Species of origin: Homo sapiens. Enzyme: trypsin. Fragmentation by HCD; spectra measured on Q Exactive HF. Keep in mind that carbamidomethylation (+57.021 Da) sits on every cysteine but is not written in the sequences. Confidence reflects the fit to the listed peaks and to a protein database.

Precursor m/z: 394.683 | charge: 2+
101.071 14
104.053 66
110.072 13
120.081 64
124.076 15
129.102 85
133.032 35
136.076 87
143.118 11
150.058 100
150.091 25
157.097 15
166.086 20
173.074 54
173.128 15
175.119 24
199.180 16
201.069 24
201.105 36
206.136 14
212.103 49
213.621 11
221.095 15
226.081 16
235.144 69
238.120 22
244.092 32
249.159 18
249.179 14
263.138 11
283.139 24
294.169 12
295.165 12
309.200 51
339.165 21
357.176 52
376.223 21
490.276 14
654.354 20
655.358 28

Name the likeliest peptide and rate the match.
QDLPNAM [0.90]

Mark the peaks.
* 150.058 = y1+
* 104.053 = Imm-M
* 357.176 = b3+
* 244.092 = b2+
* 283.139 = internal-PNA
* 339.165 = b3-H2O+
* 226.081 = b2-H2O+
* 221.095 = y2+
* 101.071 = a1+